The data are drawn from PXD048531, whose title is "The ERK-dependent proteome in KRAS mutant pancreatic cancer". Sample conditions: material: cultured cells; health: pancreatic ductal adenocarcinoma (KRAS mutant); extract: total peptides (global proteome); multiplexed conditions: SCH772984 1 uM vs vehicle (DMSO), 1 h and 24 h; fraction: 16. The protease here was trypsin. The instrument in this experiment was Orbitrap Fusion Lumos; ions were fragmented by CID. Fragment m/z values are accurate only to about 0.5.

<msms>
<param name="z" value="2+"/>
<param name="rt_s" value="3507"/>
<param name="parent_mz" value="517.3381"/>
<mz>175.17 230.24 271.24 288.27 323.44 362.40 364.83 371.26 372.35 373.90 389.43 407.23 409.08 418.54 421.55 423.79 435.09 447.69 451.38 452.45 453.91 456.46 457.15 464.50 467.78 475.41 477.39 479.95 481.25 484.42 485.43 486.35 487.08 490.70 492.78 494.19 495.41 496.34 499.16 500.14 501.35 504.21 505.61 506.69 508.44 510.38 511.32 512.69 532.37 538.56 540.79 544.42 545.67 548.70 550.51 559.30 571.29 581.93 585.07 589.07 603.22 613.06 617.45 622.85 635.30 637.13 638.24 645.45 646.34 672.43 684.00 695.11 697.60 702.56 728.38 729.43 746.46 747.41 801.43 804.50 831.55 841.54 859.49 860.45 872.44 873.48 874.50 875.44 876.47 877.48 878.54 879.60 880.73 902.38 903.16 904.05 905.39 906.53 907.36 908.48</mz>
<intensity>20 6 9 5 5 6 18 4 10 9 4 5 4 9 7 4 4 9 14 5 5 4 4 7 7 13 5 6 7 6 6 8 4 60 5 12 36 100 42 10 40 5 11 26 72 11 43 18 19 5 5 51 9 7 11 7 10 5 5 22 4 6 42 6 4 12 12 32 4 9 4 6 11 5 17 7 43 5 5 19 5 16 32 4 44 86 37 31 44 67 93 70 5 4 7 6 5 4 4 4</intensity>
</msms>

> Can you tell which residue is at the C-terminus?
R, that is, arginine.

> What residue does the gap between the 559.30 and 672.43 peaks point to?
Gap of 113.13 observed, consistent with residue mass 113.08 for leucine or isoleucine (L/I).

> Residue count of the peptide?
It contains 7 residues.

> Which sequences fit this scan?
(+304.21)-GLGLTLR [fairly confident, 95%]

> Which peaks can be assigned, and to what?
508.44 precursor-H2O²⁺
746.46 b5
645.45 b4
859.49 b6
175.17 y1
532.37 b3
728.38 b5-H2O
841.54 b6-H2O
475.41 b2
672.43 y6
271.24 y2-NH3 or y5-H2O²⁺
729.43 b5-H2O 13C
559.30 y5
484.42 y4-H2O
288.27 y2
747.41 b5 13C
831.55 a6
860.45 b6 13C
371.26 y3-H2O
646.34 b4 13C

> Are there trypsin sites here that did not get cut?
Count: 0.

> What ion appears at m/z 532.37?
The peak at m/z 532.37 is b3: the first 3 residues (GLG), charge 1+.